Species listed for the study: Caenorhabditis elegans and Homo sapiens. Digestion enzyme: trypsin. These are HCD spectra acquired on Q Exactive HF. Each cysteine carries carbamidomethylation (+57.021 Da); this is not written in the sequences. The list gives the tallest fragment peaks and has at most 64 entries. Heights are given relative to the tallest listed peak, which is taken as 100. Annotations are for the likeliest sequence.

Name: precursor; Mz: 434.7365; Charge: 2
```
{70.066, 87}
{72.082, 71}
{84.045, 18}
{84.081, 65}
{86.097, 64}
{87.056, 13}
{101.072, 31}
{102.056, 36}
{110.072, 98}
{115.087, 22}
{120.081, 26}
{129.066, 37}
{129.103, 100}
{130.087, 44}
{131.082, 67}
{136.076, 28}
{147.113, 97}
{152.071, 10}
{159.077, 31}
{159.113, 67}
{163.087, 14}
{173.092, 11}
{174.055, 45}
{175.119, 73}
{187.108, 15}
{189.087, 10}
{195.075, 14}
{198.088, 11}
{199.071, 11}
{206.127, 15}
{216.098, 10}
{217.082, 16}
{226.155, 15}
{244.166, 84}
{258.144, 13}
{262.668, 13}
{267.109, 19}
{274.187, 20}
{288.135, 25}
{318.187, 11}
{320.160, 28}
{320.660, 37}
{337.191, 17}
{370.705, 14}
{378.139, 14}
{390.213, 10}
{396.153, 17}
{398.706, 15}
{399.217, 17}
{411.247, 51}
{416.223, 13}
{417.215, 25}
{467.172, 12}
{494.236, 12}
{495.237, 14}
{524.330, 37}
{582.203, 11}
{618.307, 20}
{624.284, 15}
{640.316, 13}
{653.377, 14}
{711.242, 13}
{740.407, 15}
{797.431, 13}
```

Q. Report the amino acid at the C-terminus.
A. Residue: arginine (R).

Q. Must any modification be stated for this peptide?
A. No modifications to list.

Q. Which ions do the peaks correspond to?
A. y(1) (175.12), y(2) (274.19), y(3) (411.25), y(4) (524.33), y(4)^2+ (262.67), y(5) (653.38), y(6) (740.41), y(6)^2+ (370.71), y(7) (797.43), y(7)^2+ (399.22), b(2) (129.07), b(3) (216.10), y(5)-18^2+ (318.19), y(7)-18^2+ (390.21), b(3)-18 (198.09), a(2) (101.07), Imm-V (72.08), Imm-E-18 (84.05), Imm-L/I (86.10), Imm-E (102.06), Imm-H (110.07)

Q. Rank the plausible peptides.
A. AGSEIHVR
ID confidence: confident
Could also be: -

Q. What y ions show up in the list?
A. y1, y2, y3, y4, y5, y6 and y7.